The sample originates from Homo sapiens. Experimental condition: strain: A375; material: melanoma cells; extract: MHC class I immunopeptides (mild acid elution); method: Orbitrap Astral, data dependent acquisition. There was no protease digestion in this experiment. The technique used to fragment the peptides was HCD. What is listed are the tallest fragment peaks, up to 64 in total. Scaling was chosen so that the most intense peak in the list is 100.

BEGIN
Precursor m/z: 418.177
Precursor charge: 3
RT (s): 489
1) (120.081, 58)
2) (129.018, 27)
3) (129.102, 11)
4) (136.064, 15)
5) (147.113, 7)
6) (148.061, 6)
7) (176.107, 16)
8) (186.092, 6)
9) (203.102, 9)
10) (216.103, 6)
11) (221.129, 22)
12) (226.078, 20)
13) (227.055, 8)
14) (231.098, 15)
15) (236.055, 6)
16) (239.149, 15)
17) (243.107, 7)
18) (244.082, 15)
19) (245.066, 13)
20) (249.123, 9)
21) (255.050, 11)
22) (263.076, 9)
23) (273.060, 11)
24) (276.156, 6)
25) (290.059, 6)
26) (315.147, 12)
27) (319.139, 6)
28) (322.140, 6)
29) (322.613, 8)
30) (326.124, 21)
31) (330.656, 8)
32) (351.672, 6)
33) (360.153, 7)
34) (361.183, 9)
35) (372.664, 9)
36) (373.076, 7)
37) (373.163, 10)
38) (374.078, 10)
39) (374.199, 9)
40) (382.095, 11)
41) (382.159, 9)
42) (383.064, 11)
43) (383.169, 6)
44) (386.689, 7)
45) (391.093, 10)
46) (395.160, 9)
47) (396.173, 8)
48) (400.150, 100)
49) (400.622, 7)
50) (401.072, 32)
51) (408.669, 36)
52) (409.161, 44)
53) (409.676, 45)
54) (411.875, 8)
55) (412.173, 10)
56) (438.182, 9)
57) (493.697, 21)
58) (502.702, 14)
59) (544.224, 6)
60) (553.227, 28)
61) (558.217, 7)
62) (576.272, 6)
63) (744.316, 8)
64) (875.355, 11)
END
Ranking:
1. FTEMDSHEEK, probability 0.99
Share of listed intensity explained: 28%; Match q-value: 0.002; Protein: Coatomer subunit delta (ARCN1, P48444); Protein positions: 133-142; Measured neutral mass: 1251.509 Da
Peak annotations:
120.081: imm(F)
129.102: y_1-H2O
147.113: y_1
203.102: y_3 2+
221.129: a_2
249.123: b_2
276.156: y_2
315.147: y_5 2+
360.153: b_3-H2O
372.664: y_6 2+
412.173: parent-H2O 3+
438.182: y_7 2+
493.697: y_8-H2O 2+
502.702: y_8 2+
544.224: y_9-H2O 2+
553.227: y_9 2+
744.316: y_6
875.355: y_7